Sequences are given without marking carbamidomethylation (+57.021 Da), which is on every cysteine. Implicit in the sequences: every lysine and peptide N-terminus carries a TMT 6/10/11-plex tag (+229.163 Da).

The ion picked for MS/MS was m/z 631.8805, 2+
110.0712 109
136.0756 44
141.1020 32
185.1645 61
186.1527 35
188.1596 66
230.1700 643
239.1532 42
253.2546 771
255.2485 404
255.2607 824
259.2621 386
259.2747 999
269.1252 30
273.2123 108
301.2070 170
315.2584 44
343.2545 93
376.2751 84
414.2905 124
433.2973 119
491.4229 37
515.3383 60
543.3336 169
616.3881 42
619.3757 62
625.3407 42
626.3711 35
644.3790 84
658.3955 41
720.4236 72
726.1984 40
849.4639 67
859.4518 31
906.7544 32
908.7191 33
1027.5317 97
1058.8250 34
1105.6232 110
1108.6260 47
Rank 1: ALETWGK
P(correct): 99%
Not ruled out: none in contention
PTMs: only the fixed ones; Chemical formula: C53[13C]8H97N11[15N]2O15; Share of listed intensity explained: 29%; Bonds covered: 6 of 6; Measured neutral mass: 1261.746 Da
Peak assignments: tag ion 230.1700; a1 273.2123; b1 301.2070; y1 376.2751; b2 414.2905; y2 433.2973; a3 515.3383; b3 543.3336; a4 616.3881; y3 619.3757; b4-H2O 626.3711; b4 644.3790; y4 720.4236; y5 849.4639

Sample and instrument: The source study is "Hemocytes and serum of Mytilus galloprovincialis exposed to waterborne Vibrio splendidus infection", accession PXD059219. Material from Mytilus galloprovincialis was analysed. Sample details: run type: fraction series; material: hemocytes; tmt mix: 5 control and 5 Vibrio splendidus infected pools; fraction: high pH fraction 6. Digestion: trypsin. Run on LTQ Orbitrap Elite.